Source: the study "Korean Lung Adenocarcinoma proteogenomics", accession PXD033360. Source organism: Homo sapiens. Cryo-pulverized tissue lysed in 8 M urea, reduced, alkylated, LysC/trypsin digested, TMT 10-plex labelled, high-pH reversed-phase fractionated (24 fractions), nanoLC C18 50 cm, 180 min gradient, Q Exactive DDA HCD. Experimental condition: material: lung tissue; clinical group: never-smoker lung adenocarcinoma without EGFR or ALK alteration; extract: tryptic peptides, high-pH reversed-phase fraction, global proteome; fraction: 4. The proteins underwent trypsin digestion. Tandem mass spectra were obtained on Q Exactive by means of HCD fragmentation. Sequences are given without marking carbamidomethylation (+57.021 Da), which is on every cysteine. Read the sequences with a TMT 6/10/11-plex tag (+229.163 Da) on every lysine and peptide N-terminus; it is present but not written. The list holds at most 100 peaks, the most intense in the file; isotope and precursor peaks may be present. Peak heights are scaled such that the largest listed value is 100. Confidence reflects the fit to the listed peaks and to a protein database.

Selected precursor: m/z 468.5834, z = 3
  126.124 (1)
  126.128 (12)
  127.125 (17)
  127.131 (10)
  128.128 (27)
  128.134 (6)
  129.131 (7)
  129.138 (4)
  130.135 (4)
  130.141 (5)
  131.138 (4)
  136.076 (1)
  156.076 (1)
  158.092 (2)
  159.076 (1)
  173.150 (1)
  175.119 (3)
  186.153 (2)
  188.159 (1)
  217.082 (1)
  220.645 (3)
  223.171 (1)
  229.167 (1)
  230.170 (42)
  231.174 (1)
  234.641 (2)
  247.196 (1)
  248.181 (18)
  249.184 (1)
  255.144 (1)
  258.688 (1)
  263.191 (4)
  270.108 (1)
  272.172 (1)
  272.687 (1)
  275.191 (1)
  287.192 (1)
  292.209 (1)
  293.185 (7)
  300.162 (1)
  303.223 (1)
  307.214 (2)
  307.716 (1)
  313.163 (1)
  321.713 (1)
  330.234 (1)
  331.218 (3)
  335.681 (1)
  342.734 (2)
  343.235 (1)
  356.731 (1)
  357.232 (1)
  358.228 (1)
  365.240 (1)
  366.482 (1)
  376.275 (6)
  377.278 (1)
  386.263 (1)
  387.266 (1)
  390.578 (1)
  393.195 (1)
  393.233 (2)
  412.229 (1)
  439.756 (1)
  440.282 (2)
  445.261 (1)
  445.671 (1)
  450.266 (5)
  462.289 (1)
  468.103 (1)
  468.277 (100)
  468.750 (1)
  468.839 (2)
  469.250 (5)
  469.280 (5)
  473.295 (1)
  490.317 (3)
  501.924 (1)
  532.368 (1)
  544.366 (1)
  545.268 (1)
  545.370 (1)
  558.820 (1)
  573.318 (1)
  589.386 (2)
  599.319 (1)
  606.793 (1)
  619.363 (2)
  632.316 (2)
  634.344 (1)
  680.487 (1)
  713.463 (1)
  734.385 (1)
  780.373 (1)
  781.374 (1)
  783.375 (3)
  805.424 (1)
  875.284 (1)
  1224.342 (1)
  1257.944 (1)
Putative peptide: THMADENK
ID confidence: 99%
Mods: only the fixed ones | Molecular formula: C53[13C]8H100N14[15N]2O19S | Theoretical neutral mass: 1402.7280 Da | Bond coverage: 7 of 7 | Source protein: Formin-binding protein 1-like (FNBP1L, Q5T0N5) | Location: 179-186 | Neutral mass: 1402.728 Da | Stretches of unproven order: none
Explained peaks: reporter at 126.124, reporter at 126.128, reporter at 127.125, reporter at 127.131, reporter at 128.128, reporter at 128.134, reporter at 129.131, reporter at 129.138, reporter at 130.135, reporter at 130.141, reporter at 131.138, whole tag at 230.170, whole tag isotope at 231.174, b2++ at 234.641, b3++ at 300.162, a1+ at 303.223, b1+ at 331.218, b4++ at 335.681, y1+ at 376.275, y1+ isotope at 377.278, b5++ at 393.195, a2+ at 440.282, b2-H2O+ at 450.266, y2-NH3+ at 473.295, y2+ at 490.317, b3+ at 599.319, y3+ at 619.363, y4+ at 734.385, y5+ at 805.424